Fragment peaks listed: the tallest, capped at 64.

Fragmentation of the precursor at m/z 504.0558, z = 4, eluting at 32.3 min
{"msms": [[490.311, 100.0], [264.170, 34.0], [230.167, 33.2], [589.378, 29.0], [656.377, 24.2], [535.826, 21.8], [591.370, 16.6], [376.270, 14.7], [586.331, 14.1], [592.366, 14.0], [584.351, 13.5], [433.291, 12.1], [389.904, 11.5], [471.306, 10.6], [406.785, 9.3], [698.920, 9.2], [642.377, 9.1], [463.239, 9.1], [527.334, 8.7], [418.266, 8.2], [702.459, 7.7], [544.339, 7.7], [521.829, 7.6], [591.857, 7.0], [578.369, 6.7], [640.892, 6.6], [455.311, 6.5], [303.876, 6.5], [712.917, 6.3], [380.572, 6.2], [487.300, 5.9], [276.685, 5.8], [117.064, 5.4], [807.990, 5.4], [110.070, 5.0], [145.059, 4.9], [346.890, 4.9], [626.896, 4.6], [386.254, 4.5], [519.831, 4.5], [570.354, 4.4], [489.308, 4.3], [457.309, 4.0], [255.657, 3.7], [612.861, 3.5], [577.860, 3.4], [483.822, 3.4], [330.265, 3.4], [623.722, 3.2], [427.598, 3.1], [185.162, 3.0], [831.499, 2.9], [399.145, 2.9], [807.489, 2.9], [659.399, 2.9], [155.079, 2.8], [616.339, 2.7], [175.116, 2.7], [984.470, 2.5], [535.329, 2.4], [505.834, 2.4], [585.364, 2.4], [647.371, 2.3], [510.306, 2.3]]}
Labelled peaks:
* 117.064 = a2
* 145.059 = b2
* 155.079 = int GP
* 230.167 = tag ion
* 376.270 = y1
* 433.291 = y2
* 455.311 = int PK(tmt)
* 487.300 = int K(tmt)E
* 490.311 = y3
* 527.334 = b6(2+)
* 589.378 = y4
* 591.370 = y10(3+)
* 591.857 = b7(2+)
* 616.339 = int K(tmt)EE
* 623.722 = y11(3+)
* 647.371 = b8-H2O(2+)
* 656.377 = b8(2+)
* 659.399 = y8(2+)
* 702.459 = y5
* 712.917 = b9(2+)
* 831.499 = y6
Proposed peptide: SGPPK(tmt)K(tmt)EELVGGK(tmt)
Confidence in the match: high, 99%
Lower-ranked matches: none close
PTMs: a TMT 6/10/11-plex tag on K5, a TMT 6/10/11-plex tag on K6 and a TMT 6/10/11-plex tag on K13
Elemental formula: C82[13C]12H160N19[15N]3O25
Backbone bonds with an ion: 10 of 12
Protein match: Mitogen-activated protein kinase kinase kinase 10 (Map3k10, Q66L42)
Neutral mass: 2012.194 Da

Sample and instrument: Material from Mus musculus was analysed. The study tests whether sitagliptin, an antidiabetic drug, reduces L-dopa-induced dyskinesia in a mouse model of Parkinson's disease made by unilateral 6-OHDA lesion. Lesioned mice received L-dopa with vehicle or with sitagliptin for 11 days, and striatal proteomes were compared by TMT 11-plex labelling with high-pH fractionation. Striatal proteins digested on S-Trap with trypsin/LysC, TMT 11-plex labelled, pooled, high-pH reversed-phase fractionated into 24 fractions; nanoLC on C18 with Orbitrap Exploris 240 plus FAIMS Pro (CV -45/-60), HCD MS/MS. Conditions of this sample: run type: fraction series; material: striatum; mixed conditions: vehicle + L-dopa and sitagliptin + L-dopa; fraction: fraction 01. Proteins were cut into peptides with trypsin. Fragmentation by HCD; spectra measured on Orbitrap Exploris 240.